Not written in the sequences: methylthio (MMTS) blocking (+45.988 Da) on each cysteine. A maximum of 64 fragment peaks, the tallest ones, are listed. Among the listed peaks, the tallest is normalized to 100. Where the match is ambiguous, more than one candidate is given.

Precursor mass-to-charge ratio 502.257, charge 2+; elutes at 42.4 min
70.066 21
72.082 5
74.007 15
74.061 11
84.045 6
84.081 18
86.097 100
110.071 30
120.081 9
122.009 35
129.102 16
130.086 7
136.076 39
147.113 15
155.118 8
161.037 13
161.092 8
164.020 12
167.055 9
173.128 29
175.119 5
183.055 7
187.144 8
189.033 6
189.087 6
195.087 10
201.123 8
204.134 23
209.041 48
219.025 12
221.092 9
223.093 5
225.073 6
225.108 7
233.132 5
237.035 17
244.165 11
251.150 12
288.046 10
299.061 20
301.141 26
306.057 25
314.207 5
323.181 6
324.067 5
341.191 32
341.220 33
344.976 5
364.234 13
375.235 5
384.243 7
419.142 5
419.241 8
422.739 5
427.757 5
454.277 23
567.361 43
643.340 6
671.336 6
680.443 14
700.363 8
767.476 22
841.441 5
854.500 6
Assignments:
mz,ion
147.113,y1
204.134,y2
341.191,y3
454.277,y4
567.361,y5
680.443,y6
767.476,y7
384.243,y7²⁺
854.500,y8
427.757,y8²⁺
237.035,b2
324.067,b3
129.102,y1-H2O
130.086,y1-NH3
323.181,y3-H2O
375.235,y7-H2O²⁺
419.241,y8-NH3²⁺
219.025,b2-H2O
306.057,b3-H2O
419.142,b4-H2O
122.009,a1
209.041,a2
173.128,int. SI-CO
195.087,int. HG
201.123,int. SI
251.150,int. LH
314.207,int. SIL
364.234,int. LLH
84.081,Imm-K-NH3
86.097,Imm-L/I
110.071,Imm-H
Peptide: CSSILLHGK [99%]
Mods: only the fixed ones
Chemical formula: C42H74N12O12S2
Monoisotopic mass: 1002.4991 Da
Explained intensity: 63%
Bonds covered: 8 of 8
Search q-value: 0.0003
From protein: Sodium/potassium-transporting ATPase subunit alpha-1 (ATP1A1, P05023)
Species: Homo sapiens

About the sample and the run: The sample was obtained from Homo sapiens. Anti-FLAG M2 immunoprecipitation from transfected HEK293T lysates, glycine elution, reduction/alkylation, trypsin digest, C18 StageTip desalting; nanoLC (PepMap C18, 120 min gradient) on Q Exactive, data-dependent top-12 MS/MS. Conditions of this sample: strain: HEK293T; material: cells (anti-FLAG immunoprecipitate); treatment: empty vector control; time: 48 h after transfection; extract: glycine eluate, trypsin digest. The peptides result from digestion with trypsin. Spectra were recorded on Q Exactive using HCD fragmentation.